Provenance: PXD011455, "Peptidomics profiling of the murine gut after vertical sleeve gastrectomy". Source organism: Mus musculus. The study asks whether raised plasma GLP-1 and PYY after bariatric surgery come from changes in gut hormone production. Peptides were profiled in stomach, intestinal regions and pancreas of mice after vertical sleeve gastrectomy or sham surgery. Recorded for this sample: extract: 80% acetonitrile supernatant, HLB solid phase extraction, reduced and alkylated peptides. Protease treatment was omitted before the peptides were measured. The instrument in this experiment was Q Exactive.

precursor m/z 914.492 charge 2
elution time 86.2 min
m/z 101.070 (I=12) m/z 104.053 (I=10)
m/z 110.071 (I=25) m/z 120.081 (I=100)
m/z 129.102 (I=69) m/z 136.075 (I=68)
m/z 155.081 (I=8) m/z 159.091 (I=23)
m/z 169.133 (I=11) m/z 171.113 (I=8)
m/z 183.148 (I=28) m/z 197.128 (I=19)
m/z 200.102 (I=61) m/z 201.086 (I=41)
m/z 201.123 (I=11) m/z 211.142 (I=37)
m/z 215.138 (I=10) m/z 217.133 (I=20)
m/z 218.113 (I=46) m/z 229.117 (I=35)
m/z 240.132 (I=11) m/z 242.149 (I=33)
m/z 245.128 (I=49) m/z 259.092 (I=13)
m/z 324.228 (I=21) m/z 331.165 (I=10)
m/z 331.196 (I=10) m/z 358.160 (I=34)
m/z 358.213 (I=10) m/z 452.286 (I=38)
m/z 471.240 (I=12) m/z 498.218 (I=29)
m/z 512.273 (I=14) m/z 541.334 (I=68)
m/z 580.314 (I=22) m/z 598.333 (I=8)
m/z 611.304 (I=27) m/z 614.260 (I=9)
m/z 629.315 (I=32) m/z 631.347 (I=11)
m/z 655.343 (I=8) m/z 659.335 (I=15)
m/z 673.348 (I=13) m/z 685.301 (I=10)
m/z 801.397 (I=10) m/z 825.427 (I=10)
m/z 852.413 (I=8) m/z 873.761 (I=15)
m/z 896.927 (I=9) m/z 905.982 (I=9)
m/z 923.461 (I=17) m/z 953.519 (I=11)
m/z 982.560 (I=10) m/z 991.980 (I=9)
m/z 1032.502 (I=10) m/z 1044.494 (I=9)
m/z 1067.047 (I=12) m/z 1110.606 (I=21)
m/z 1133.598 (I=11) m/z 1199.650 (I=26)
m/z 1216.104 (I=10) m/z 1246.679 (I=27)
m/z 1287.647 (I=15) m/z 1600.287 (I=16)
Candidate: VEELSAPVLSDFPLLQA
Match probability: 99%
Modified residues: none; Chemical formula: C84H134N18O27; Matched intensity: 46%; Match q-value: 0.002; Species: Mus musculus; Precursor neutral mass: 1826.969 Da; Residues the ladder does not order: V1-E2, S5-A6, P7-V8, L9-F12, P13-L14, Q16-A17
What each peak is: [(218.11, "y2"), (331.20, "y3"), (541.33, "y5"), (1199.65, "y11"), (229.12, "b2"), (358.16, "b3"), (471.24, "b4"), (629.32, "b6"), (825.43, "b8"), (1287.65, "b12"), (200.10, "y2-H2O"), (201.09, "y2-NH3"), (611.30, "b6-H2O"), (201.12, "a2"), (905.98, "parent-NH3(2+)"), (324.23, "internal-PLL"), (358.21, "internal-FPL"), (452.29, "internal-PLLQ"), (512.27, "internal-PVLSD"), (659.34, "internal-PVLSDF"), (101.07, "Imm-Q"), (120.08, "Imm-F")]